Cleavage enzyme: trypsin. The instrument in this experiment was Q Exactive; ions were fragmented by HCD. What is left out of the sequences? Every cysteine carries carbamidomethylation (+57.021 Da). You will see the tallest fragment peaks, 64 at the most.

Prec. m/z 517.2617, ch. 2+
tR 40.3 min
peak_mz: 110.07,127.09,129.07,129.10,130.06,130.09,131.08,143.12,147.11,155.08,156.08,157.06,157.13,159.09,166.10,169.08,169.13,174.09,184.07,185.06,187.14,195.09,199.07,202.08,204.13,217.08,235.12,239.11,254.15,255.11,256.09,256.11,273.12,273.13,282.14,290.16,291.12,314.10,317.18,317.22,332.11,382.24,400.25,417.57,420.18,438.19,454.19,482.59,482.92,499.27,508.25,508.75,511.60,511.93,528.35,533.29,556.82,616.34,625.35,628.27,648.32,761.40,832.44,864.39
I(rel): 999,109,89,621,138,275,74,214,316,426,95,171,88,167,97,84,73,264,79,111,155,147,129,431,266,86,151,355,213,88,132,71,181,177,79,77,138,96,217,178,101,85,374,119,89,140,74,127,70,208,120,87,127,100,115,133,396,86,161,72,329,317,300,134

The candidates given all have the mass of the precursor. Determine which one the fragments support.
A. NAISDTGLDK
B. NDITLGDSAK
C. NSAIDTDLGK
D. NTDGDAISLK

Which one? C, NSAIDTDLGK.

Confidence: high
Peak labels:
- 129.10: y1-H2O
- 202.08: b2
- 648.32: y6
- 761.40: y7
- 147.11: y1
- 832.44: y8
- 130.09: y1-NH3
- 204.13: y2
- 174.09: a2
- 273.12: b3
- 317.22: y3
- 533.29: y5
- 256.09: b3-NH3
- 508.25: precursor-H2O++
- 185.06: b2-NH3
- 332.11: int DTD
- 314.10: int DTD-H2O
- 255.11: b3-H2O
- 508.75: precursor-NH3++
- 184.07: b2-H2O